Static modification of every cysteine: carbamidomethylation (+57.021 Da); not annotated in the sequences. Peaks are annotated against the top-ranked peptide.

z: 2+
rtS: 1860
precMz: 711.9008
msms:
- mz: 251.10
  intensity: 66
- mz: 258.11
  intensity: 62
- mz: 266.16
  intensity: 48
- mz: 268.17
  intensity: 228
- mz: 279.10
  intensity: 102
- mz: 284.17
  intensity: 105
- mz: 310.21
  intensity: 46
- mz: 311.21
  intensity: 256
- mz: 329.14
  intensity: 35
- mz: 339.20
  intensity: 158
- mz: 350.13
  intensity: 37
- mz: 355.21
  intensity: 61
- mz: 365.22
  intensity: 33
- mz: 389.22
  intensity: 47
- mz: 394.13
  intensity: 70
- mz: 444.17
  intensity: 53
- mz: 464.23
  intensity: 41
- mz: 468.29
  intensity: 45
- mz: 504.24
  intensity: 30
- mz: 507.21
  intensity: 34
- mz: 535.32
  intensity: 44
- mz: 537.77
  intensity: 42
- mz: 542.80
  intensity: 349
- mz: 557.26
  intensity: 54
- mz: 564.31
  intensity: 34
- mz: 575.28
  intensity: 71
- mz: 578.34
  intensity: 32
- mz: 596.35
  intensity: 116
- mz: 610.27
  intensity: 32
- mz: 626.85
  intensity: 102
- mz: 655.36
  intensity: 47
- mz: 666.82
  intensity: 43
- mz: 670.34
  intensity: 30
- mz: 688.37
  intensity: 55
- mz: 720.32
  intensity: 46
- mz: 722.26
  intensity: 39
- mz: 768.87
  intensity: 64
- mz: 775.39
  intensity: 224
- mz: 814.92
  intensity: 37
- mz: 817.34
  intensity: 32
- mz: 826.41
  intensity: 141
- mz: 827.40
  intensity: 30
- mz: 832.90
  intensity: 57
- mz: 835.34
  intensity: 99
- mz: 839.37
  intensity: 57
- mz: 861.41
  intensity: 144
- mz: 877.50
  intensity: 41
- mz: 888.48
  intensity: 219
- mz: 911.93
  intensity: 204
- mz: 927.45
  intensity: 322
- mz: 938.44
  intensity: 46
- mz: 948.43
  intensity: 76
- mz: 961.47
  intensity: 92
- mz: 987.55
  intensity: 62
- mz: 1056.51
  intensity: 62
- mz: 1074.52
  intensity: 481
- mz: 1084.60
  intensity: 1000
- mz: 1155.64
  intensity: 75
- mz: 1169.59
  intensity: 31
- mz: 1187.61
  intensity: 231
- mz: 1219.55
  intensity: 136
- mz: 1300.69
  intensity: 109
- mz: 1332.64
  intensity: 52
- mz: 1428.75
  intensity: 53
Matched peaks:
389.22	y3+ +VDR
504.24	y4+ +D
575.28	y5+ +A
688.37	y6+ +L
775.39	y7+ +S
888.48	y8+ +I
987.55	y9+ +V
1084.60	y10+ +P
542.80	y10++
1155.64	y11+ +A
626.85	y12++ +P
655.36	y13++ +G
268.17	b3+ +LGP
339.20	b4+ +A
535.32	b6+ +PV
311.21	a4+
310.21	int PVI
365.22	int PAPV
Candidate: LGPAPVISLADVDR
Confidence in the match: near certain
Alternative assignments: none
PTMs: none
Elemental formula: C63H107N17O20
Monoisotopic mass: 1421.7878 Da
Share of listed intensity explained: 44%
Protein: FAD-binding FR-type domain-containing protein (MXAN_5336, Q1D1I7)
Observed mass: 1421.787 Da
Looks chimeric with: LDYDAEGALLFTDDGALAHK/3 at m/z 712.35, with y2+ 284.17, y4+ 468.29, y6+ 596.35, y8+ 826.41, b8+ 835.34, y9+ 927.45, b9+ 948.43, y10+ 1074.52, y11+ 1187.61, y12+ 1300.69, y14+ 1428.75

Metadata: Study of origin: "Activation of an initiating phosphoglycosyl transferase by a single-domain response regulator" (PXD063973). Sample origin: Myxococcus xanthus DK 1622. Recorded for this sample: strain: DK1622 background; material: cells. The protein sample was treated with trypsin for digestion. The measurements used Orbitrap Exploris 480 as the mass spectrometer and HCD for fragmentation.